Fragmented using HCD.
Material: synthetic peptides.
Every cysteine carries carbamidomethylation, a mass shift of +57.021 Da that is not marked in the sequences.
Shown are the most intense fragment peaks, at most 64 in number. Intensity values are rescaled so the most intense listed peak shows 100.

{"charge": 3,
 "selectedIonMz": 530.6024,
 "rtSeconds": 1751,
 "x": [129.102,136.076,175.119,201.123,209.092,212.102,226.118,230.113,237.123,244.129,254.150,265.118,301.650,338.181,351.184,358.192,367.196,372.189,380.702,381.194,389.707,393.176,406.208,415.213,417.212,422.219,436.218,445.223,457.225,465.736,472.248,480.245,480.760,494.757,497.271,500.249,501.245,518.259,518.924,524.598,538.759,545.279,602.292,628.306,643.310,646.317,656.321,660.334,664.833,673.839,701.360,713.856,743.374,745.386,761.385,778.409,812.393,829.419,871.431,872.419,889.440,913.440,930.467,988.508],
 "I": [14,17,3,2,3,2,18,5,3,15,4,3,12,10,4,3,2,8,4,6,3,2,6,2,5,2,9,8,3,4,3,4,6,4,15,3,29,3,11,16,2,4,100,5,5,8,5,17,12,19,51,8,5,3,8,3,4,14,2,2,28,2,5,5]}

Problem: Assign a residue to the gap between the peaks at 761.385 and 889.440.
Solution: Gap of 128.055 observed, consistent with residue mass 128.059 for glutamine (Q).

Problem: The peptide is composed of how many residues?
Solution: Length: 13 residues.

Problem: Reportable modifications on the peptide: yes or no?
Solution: Negative.

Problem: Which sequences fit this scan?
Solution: {"DKPGVYTQVTYYR": "strong"}

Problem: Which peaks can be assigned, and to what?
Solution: immonium Y 136.076; y1+ 175.119; internal VT 201.123; internal TQ-H2O 212.102; b2-H2O+ 226.118; internal TQ 230.113; internal YT-CO 237.123; b2+ 244.129; internal PGV 254.150; internal YT 265.118; y4++ 301.650; y2+ 338.181; y5++ 351.184; b7-H2O++ 372.189; b7++ 381.194; internal YTQ 393.176; y6-H2O++ 406.208; y6++ 415.213; y10+++ 417.212; b8-H2O++ 436.218; b8++ 445.223; y7-NH3++ 457.225; y7++ 465.736; b5-NH3+ 480.245; b9++ 494.757; b5+ 497.271; y3+ 501.245; internal PGVYT 518.259; precursor-H2O+++ 524.598; y8-NH3++ 538.759; b10++ 545.279; y4+ 602.292; b6-NH3+ 643.310; internal PGVYTQ 646.317; b6+ 660.334; y11-H2O++ 664.833; y11++ 673.839; y5+ 701.360; b7-H2O+ 743.374; b7+ 761.385; y6-NH3+ 812.393; y6+ 829.419; b8-H2O+ 871.431; b8-NH3+ 872.419; b8+ 889.440; y7-NH3+ 913.440; y7+ 930.467; b9+ 988.508